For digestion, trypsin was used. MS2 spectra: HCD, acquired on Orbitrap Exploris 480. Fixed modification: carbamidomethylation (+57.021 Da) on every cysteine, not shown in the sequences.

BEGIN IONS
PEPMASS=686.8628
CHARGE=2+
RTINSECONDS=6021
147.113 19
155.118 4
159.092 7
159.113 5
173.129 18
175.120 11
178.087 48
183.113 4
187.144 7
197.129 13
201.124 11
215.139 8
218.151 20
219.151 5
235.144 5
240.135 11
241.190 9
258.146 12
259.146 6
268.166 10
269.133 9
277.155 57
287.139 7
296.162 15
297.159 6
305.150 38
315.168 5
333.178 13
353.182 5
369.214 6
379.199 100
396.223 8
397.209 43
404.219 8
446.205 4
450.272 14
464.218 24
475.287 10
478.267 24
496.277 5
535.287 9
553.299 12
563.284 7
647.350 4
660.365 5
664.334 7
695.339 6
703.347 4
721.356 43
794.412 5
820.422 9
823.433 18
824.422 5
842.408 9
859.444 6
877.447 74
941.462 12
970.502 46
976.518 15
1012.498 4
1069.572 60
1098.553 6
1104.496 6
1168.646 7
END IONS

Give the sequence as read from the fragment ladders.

The precursor is at m/z 686.8628, its charge is 2+, and its neutral mass is 1371.711 Da.

Reading from the C-terminal end, the y series starts at water plus a proton (19.018):
y1 147.113: +128.095 = K
y2 218.151: +71.038 = A
y3 333.178: +115.027 = D
y4 464.218: +131.040 = M
y5 563.284: +99.066 = V
y6 664.334: +101.050 = T
y7 721.356: +57.022 = G
y8 820.422: +99.066 = V
y9 877.447: +57.025 = G
y10 976.518: +99.071 = V
Beyond the last y ion, up to the whole peptide (MH+): 396.20 = a stretch of undetermined residues

b ions read from the N-terminal end; the starting point is a proton (1.007):
b? 296.162: +295.155 = a stretch of undetermined residues
b? 397.209: +101.047 = T
b? 496.277: +99.068 = V
b? 553.299: +57.022 = G

Reading, N- to C-terminus: [gap 295.155]TVGVGTVMDAK (unresolved stretches are given as masses).

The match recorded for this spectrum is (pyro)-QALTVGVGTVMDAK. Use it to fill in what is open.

(pyro)-QAL weighs 295.153, for the gap of 295.155.
The whole peptide comes to 1371.707 Da, against 1371.711 measured.

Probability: 99%
Ions assigned: y1 (147.113); int. LT-CO (187.144); int. LT-H2O (197.129); y2-NH3 (201.124); int. LT (215.139); y2 (218.151); int. TVG-H2O (240.135); int. TVG (258.146); a3 (268.166); b3 (296.162); y3-H2O (315.168); y3 (333.178); a4 (369.214); b4-H2O (379.199); b4 (397.209); y4-H2O (446.205); y4 (464.218); b5-H2O (478.267); b5 (496.277); b6-H2O (535.287); b6 (553.299); y5 (563.284); y6 (664.334); y7-H2O (703.347); y7 (721.356); y8 (820.422); y9-H2O (859.444); y9 (877.447); y10 (976.518)